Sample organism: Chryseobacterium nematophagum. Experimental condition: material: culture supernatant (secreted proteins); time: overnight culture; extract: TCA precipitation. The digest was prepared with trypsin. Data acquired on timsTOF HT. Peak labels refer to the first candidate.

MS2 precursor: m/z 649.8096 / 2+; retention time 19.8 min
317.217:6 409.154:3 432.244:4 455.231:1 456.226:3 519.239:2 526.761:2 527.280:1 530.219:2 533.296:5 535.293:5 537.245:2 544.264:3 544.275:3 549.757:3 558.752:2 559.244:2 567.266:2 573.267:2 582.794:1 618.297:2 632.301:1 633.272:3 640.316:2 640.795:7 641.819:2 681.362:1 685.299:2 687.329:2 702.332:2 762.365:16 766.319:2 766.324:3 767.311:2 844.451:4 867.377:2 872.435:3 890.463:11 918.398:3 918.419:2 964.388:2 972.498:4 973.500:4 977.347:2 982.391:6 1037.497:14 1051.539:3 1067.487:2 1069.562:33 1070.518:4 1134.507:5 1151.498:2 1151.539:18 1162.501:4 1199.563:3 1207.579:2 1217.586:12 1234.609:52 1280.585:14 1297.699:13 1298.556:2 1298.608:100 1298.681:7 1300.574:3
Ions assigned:
y3: 317.22
b3: 409.15
y4: 432.24
b4-H2O: 519.24
y5: 533.30
b4: 537.25
y10-H2O++: 567.27
b5-H2O: 633.27
p-H2O++: 640.80
y7: 762.37
b6: 766.32
b7: 867.38
y8-H2O: 872.44
y8: 890.46
b8-CH4SO: 918.40
b8-H2O: 964.39
y9-CH4SO: 973.50
b8: 982.39
y9: 1037.50
b10-H2O: 1134.51
y10: 1151.54
p: 1298.61
Candidate sequences:
1) FNM(ox)KNDTDLGK, 99%
Theoretical neutral mass: 1297.5973 Da | Mass error: +5.7 ppm | Explained intensity: 50% | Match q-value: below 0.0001 | Residues whose order the peaks leave open: N5-D6, L9-K11